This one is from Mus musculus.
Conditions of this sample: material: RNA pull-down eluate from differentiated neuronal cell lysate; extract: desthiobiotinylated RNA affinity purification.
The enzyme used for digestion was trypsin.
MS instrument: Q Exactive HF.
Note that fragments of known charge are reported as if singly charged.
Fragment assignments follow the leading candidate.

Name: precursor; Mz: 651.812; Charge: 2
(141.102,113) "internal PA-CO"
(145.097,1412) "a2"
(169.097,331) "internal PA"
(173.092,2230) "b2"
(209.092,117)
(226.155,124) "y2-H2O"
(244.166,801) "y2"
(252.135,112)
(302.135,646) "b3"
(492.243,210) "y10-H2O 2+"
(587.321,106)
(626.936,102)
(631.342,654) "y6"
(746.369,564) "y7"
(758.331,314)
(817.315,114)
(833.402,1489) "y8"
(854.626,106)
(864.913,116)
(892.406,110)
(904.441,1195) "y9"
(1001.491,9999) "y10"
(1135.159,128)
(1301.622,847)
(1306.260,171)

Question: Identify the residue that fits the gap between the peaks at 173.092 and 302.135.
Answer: A residue mass of 129.043, that of glutamate (E), matches the observed gap of 129.043.

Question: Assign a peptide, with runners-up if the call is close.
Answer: TAEPASDTSAQPK [99%]

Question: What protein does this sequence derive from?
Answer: Zinc finger CCCH domain-containing protein 4 (Zc3h4, Q6ZPZ3), residues 1161 to 1173.